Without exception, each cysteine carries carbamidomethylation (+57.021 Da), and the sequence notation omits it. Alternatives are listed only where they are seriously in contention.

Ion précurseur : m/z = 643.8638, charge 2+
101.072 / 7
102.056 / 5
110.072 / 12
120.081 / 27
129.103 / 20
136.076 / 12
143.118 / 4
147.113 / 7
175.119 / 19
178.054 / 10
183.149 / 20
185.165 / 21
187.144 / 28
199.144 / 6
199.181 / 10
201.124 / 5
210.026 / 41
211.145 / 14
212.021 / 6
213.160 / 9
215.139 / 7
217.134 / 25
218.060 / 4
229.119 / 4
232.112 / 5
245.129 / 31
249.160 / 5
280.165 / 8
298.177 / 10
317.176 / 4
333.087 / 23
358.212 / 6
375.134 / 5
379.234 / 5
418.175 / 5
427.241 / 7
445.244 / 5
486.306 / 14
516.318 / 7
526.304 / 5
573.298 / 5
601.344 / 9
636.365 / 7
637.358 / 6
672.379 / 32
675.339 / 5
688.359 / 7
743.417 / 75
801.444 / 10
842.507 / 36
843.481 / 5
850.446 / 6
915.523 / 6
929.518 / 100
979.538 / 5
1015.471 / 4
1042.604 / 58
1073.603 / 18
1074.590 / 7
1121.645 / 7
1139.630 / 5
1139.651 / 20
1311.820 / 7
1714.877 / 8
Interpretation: FPLSVAAQNALR
Assignment confidence: almost certain
Modifications: none | Formula: C58H95N17O16 | Precursor error: -0.9 ppm | Share of listed intensity explained: 53% | Species: Acanthamoeba castellanii | Precursor neutral mass: 1285.713 Da | Order not shown by the fragments: Q8-L11
Annotation: Imm-Q = 101.072, Imm-F = 120.081, y1 = 175.119, int PL-CO = 183.149, int LS = 201.124, int PL = 211.145, a2 = 217.134, b2 = 245.129, int PLS-H2O = 280.165, int PLS = 298.177, b3 = 358.212, b4 = 445.244, b5-H2O = 526.304, y5 = 601.344, y6 = 672.379, y7 = 743.417, y9 = 929.518, y10 = 1042.604, y11-H2O = 1121.645, y11 = 1139.651

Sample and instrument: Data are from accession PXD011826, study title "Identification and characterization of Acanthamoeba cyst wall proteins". The analysed material came from Acanthamoeba castellanii str. Neff. Sample details: strain: Neff; material: purified mature cyst walls. Digested with trypsin.